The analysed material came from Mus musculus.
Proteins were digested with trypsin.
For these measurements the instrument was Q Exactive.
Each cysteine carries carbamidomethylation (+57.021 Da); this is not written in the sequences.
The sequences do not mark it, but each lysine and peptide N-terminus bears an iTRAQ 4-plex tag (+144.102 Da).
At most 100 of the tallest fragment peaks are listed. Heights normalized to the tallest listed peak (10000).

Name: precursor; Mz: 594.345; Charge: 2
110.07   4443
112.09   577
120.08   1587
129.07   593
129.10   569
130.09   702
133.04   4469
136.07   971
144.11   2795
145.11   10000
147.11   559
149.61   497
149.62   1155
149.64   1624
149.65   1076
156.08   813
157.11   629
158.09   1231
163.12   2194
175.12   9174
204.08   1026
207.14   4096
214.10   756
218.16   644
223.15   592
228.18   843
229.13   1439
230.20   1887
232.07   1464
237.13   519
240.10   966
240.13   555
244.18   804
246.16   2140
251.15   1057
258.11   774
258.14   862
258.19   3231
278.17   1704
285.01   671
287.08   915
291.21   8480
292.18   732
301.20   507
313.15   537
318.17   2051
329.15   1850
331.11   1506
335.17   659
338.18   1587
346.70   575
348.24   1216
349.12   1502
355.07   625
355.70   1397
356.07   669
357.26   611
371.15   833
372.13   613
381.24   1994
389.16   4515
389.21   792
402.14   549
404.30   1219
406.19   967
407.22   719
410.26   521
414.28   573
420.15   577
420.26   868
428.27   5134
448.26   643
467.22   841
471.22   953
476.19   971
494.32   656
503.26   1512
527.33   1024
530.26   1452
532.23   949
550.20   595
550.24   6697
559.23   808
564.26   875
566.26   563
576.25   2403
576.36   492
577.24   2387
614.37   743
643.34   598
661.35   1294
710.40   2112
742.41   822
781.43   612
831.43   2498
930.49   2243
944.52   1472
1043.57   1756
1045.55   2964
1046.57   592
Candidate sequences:
1) IVGCSVHK 0.99
Modifications: only the fixed ones
Monoisotopic mass: 1186.6736 Da
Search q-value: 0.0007
Residues whose order the peaks leave open: none
Peak labels: tag ion at 145.11; y1 at 291.21; y2 at 428.27; C(cam) immonium at 133.04; H immonium at 110.07; b1 at 258.19; y6 at 831.43; y7 at 930.49; a1 at 230.20; b5 at 661.35; b6-H2O at 742.41; y4 at 614.37; b2 at 357.26; b5-H2O at 643.34; b3 at 414.28; y2-H2O at 410.26